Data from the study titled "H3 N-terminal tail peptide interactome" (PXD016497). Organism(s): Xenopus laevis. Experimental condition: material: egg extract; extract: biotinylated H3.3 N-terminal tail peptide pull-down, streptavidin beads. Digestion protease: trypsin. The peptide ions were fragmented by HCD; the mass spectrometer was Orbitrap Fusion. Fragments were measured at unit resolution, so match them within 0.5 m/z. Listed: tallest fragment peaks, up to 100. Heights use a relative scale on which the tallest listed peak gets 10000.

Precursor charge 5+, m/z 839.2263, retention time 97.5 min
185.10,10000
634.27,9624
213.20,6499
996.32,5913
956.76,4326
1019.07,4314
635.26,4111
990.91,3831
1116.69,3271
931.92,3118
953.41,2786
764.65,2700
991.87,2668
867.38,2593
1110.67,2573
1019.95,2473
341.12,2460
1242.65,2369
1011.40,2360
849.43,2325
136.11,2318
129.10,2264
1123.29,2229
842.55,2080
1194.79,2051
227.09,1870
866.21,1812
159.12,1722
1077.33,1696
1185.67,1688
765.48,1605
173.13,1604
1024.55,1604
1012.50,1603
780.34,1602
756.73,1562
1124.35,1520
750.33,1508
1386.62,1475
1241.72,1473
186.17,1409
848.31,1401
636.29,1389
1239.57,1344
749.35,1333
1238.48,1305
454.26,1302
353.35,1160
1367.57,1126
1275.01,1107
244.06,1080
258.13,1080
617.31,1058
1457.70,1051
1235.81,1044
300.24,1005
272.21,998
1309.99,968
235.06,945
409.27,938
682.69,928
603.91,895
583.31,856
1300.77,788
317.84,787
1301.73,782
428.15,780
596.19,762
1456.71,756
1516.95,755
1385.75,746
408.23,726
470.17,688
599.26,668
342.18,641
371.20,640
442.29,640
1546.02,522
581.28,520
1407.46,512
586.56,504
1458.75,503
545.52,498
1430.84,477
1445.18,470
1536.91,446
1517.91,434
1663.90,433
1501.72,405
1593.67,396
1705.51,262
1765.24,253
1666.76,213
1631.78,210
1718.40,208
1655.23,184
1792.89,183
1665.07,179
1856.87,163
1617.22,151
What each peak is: 408.23: y3 +NFK, 634.27: y5 +PE, 317.84: y5^2, 749.35: y6 +D, 848.31: y7 +V, 1011.40: y8 +Y, 1238.48: y10 +NL, 1385.75: y11 +F, 1456.71: y12 +A, 1593.67: y13 +H, 849.43: y22^3, 1386.62: y24^2 +VK, 1241.72: y33^3, 213.20: b2 +VL, 300.24: b3 +S, 371.20: b4 +A, 470.17: b5 +V, 596.19: b12^2, 953.41: b19^2, 867.38: b25^3, 129.10: y1-18, 617.31: y5-17, 1367.57: y11-18, 1663.90: b31-18^2, 185.10: a2, 272.21: a3, 442.29: a5, 136.11: immonium Y, 635.26: y5 isotope, 1012.50: y8 isotope
Proposed sequence: VLSAVGDAIDHLDNVKGSLHDLSELHAFNLYVDPENFK
P(correct): 0.98
PTMs: none | Formula: C188H287N49O60 | Calculated mass: 4191.0913 Da | Error: +0.9 ppm | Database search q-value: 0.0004 | Protein: Hemoglobin subunit beta-2-like (LOC108703093, A0A1L8EQ32) | Position in protein: 68-105 | Species: Xenopus laevis